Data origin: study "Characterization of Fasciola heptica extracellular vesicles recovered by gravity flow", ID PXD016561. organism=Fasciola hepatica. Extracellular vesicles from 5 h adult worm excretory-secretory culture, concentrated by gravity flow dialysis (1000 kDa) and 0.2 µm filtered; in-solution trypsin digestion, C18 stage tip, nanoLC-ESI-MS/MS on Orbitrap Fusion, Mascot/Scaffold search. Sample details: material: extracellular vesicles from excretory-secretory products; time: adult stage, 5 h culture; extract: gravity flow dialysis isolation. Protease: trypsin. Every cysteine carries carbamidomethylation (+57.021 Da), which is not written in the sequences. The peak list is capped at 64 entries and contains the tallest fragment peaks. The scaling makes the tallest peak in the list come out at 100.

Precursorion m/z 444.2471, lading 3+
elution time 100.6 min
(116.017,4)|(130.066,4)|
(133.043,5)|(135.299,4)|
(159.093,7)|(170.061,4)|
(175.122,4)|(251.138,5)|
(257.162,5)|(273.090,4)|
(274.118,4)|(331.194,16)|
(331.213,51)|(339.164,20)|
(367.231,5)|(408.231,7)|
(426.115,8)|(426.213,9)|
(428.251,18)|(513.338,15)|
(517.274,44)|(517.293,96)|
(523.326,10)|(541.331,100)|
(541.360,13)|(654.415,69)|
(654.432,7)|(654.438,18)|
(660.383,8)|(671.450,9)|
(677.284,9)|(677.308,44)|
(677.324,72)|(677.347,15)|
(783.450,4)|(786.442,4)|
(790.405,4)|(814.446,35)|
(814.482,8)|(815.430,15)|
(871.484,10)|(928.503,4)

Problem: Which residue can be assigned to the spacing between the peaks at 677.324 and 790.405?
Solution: The residue mass of leucine or isoleucine (L/I) is 113.084, which matches the gap of 113.081.

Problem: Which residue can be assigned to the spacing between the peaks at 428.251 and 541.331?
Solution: Difference 113.080, in line with leucine or isoleucine (L/I) (residue mass 113.084).

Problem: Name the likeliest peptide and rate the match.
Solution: KGIEILCWGVR
Match confidence: 99%

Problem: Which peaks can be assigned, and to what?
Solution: y1 +R 175.122, y3 +GV 331.213, y4 +W 517.293, y5 +C 677.324, y5(2+) 339.164, y6 +L 790.405, b4 428.251, b5 +I 541.331, b6 +L 654.415, b7 +C 814.446, y2-NH3 257.162, b5-H2O 523.326, a5 513.338, immonium C(cam) 133.043, immonium W 159.093

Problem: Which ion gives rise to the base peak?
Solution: m/z: 541.331 | Ion: b5 | Description: the first 5 residues (KGIEI), charge 1+

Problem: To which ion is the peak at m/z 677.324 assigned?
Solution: The ion y5 accounts for m/z 677.324: the last 5 residues (CWGVR), charge 1+.

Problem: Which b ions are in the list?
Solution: b4, b5, b6 and b7.

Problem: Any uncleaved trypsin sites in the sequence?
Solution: The enzyme failed to cut after K1, giving a count of 1.